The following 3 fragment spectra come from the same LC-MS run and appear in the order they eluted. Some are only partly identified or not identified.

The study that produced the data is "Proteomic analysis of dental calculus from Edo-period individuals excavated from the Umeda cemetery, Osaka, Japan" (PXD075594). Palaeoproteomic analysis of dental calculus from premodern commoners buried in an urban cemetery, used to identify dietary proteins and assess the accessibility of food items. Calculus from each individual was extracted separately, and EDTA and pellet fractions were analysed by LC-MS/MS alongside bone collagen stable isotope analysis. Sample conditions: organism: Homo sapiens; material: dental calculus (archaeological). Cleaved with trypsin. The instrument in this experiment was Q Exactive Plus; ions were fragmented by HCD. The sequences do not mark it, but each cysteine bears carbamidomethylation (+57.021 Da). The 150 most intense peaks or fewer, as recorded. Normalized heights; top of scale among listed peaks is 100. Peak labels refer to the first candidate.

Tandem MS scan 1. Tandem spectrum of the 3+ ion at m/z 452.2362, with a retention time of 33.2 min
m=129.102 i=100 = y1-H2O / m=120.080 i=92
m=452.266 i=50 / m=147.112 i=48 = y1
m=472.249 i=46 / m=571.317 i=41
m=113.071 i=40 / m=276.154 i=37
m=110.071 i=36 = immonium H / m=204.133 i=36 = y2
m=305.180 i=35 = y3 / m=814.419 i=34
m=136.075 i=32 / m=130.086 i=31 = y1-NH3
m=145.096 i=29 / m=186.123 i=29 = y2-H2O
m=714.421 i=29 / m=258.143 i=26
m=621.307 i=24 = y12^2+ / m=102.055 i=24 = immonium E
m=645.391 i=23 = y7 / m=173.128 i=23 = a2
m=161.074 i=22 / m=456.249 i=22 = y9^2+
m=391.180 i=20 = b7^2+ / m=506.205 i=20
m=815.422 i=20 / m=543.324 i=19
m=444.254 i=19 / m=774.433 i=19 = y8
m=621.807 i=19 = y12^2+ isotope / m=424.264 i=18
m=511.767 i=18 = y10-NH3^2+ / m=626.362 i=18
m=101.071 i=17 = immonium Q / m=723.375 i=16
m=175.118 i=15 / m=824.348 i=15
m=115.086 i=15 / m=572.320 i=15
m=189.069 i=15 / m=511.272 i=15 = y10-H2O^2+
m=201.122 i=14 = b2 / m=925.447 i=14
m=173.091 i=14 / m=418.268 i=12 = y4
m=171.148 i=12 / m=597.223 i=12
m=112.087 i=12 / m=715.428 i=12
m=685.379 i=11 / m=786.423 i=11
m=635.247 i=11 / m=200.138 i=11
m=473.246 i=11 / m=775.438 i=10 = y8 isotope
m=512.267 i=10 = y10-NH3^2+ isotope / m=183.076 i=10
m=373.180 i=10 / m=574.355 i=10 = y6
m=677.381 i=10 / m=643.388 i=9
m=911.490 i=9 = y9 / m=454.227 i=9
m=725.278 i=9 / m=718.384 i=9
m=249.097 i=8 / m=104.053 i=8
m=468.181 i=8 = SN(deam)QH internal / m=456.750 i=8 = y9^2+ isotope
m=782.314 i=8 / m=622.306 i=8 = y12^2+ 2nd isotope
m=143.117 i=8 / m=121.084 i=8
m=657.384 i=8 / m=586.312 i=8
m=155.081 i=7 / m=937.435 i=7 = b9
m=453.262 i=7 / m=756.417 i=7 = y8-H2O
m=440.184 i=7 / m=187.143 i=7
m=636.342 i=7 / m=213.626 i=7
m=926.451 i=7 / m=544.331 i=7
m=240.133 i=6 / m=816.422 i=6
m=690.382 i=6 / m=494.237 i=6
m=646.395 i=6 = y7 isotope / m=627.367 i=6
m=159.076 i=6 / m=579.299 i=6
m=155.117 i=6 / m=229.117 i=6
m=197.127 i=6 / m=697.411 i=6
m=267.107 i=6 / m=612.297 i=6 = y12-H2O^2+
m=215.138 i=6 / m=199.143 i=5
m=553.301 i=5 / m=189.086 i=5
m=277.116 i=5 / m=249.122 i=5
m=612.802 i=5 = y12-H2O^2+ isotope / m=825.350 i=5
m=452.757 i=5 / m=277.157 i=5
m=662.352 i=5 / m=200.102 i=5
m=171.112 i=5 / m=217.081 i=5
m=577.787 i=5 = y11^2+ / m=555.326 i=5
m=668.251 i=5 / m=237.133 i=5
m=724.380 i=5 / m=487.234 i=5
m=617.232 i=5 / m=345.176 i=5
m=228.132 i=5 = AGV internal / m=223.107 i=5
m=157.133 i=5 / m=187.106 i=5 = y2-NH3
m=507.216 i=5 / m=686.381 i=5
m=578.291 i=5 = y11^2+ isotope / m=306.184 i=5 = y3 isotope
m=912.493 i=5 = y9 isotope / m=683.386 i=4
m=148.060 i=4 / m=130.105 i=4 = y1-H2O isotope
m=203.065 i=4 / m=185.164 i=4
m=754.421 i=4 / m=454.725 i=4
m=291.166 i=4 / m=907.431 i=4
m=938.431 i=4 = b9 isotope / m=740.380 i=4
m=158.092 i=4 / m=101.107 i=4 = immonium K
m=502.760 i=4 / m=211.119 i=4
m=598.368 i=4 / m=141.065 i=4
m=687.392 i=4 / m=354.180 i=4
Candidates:
#1 LSN(deam)QHEAGVLTGK (0.60)
#2 LSNQ(deam)HEAGVLTGK (0.40)
The fragments leave the site open.
Precursor neutral mass: 1353.687 Da

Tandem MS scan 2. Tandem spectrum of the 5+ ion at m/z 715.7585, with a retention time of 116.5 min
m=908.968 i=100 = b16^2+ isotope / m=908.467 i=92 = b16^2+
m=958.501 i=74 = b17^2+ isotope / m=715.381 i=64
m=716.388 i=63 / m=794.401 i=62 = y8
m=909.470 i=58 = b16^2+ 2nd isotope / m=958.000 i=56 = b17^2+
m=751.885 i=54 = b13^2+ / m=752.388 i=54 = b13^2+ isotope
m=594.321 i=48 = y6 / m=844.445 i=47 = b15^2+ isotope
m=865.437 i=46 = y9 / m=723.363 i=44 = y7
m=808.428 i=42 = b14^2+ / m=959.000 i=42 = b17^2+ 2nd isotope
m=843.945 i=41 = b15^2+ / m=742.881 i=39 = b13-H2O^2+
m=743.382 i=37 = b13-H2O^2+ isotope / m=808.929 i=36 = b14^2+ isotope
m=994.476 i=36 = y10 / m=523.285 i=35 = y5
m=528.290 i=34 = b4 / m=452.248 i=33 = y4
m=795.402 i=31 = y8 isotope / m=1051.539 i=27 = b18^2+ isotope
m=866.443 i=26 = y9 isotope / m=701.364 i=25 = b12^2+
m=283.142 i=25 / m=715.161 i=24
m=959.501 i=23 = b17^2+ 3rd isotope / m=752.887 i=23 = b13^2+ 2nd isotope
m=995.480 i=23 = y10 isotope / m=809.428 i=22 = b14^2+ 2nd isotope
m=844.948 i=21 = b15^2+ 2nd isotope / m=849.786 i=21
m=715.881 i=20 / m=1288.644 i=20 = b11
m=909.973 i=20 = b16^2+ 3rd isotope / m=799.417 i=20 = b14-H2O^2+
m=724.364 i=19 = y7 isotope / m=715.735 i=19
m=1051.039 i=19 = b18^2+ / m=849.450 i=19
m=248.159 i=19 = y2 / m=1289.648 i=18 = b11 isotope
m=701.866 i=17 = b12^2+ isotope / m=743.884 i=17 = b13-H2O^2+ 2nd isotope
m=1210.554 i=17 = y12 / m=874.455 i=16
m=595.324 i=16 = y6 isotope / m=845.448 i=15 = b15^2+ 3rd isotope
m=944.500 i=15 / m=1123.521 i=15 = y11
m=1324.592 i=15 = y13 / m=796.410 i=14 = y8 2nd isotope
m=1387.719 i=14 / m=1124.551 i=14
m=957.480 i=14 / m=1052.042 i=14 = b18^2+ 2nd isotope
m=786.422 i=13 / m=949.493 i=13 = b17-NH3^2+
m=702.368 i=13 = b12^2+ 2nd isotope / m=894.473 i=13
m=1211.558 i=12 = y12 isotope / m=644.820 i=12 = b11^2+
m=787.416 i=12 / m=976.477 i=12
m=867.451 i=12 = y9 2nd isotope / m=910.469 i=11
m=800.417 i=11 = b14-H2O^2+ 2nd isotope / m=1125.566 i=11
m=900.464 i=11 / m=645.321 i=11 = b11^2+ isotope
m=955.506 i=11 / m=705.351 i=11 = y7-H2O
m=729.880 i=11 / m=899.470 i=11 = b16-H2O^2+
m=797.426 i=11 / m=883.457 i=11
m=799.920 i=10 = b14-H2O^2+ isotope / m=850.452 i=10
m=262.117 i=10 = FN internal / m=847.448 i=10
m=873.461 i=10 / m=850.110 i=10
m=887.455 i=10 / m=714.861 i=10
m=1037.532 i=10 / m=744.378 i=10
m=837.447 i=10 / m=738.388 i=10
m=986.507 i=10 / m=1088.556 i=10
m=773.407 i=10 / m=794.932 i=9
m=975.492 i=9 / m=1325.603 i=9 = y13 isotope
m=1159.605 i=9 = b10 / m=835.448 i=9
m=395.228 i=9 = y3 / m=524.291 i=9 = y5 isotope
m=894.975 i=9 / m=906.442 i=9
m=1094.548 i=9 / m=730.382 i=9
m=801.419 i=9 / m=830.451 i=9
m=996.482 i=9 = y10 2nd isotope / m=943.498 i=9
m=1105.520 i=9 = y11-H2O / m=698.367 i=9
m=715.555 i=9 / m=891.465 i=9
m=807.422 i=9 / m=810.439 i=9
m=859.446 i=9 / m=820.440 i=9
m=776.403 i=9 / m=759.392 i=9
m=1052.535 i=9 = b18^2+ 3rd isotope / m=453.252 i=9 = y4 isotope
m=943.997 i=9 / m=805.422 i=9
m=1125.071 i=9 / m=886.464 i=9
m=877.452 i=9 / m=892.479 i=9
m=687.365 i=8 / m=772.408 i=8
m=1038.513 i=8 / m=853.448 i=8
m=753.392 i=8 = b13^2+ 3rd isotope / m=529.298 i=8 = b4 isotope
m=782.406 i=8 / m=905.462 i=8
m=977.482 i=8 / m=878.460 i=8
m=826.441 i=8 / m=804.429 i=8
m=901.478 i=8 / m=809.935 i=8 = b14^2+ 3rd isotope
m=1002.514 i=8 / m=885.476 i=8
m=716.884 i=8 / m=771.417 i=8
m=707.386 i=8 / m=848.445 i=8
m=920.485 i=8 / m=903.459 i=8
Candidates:
#1 KYHVPGTRGYELTIAEVWFNSEEAAEAAGFTK selected as M+3 (0.99)
Formula: C163H239N41O50
Calculated mass: 3570.7419 Da
Matched intensity: 66%
Cleavages seen: 22 of 31
Precursor neutral mass: 3573.756 Da (M+3 peak)

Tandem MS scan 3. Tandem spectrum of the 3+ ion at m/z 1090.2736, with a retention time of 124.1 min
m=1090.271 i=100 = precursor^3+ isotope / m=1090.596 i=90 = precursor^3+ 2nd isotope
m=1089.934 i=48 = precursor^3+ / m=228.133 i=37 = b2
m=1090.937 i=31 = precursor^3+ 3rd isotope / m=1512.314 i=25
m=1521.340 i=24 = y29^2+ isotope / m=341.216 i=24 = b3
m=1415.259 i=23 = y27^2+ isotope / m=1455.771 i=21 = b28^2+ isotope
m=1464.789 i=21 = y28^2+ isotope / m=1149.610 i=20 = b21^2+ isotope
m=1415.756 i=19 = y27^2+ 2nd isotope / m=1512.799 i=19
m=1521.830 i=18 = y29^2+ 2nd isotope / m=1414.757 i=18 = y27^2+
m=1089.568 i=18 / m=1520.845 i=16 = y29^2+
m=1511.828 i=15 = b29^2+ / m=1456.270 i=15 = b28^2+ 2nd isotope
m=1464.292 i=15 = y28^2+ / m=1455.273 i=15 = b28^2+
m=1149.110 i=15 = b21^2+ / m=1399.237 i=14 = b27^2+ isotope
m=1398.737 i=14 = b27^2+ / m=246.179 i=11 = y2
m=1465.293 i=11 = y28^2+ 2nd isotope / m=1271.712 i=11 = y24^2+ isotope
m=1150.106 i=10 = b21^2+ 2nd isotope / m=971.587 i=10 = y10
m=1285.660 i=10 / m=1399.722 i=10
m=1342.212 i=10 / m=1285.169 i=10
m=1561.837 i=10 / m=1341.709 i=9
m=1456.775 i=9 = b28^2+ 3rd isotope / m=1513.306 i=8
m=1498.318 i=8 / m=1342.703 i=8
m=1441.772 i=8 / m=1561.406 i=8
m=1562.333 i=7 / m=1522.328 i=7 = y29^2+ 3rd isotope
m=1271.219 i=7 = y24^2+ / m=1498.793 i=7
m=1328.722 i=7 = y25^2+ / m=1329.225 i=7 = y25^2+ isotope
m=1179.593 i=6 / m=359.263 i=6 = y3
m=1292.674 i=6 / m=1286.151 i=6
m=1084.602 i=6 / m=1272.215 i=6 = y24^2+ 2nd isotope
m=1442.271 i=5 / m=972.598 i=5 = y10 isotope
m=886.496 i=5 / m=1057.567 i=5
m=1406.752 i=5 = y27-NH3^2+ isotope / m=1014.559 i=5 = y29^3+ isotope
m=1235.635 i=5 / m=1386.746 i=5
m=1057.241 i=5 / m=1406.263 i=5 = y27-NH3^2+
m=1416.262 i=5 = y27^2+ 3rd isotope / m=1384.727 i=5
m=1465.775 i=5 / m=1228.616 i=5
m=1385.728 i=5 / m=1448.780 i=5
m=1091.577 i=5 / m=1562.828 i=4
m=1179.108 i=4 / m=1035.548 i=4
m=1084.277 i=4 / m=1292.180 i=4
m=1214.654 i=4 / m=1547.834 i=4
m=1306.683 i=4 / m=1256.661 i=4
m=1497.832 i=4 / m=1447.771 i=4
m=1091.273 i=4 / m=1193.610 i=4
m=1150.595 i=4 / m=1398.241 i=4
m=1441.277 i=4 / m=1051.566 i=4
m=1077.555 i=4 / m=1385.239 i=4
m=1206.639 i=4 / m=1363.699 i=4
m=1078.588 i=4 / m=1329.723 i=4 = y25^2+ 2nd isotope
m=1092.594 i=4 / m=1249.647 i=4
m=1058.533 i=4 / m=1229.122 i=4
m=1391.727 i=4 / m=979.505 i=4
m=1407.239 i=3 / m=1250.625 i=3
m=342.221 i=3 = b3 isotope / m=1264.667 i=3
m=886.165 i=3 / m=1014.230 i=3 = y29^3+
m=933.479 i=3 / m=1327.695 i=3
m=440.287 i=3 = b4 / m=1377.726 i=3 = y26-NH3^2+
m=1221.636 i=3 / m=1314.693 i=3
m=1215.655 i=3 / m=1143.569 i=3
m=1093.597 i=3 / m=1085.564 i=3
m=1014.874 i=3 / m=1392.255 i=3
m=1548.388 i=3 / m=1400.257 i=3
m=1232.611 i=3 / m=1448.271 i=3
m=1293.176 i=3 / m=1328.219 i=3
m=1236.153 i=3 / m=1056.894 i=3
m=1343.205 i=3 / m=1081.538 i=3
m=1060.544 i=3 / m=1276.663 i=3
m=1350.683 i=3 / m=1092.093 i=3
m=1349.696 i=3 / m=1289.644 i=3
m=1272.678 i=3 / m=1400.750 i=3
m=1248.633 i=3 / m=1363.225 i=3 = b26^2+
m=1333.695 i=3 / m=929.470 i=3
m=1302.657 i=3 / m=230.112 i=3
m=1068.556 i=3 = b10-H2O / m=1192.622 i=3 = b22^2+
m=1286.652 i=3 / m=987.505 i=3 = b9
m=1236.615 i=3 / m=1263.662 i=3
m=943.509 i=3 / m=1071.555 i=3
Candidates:
#1 VQLVGDDLFVTNVERLGRGIDSGVANALLVK selected as M+1 (0.90)
Formula: C144H243N41O45
Calculated mass: 3266.7987 Da
Matched intensity: 61%
Cleavages seen: 12 of 30
Precursor neutral mass: 3267.799 Da (M+1 peak)